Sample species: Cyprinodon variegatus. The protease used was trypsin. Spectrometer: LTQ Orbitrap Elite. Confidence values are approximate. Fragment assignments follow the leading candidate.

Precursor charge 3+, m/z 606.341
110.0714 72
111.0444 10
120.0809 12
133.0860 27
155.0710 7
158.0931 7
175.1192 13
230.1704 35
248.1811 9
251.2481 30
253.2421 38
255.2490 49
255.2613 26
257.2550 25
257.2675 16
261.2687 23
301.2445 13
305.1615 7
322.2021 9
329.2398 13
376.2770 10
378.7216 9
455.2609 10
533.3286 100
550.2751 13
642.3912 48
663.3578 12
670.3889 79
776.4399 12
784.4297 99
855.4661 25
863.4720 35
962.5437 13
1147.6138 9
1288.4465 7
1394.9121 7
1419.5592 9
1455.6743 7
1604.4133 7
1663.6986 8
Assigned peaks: 110.0714: imm H, 120.0809: imm F, 158.0931: y1-NH3, 175.1192: y1, 230.1704: whole tag, 301.2445: a1, 305.1615: y2-NH3, 329.2398: b1, 533.3286: b3, 550.2751: y5, 642.3912: a4, 663.3578: y6, 670.3889: b4, 776.4399: y7, 784.4297: b5, 855.4661: b6, 863.4720: y8, 962.5437: y9, 1147.6138: y11
Ranked matches: {"[+229.1629]-VFGHNAVSLLNGGFR": "near certain"}
PTMs: a TMT 6/10/11-plex tag on the N-terminus
Share of listed intensity explained: 64%
Observed mass: 1816.001 Da
Residues the ladder does not order: F2-G3, N11-F14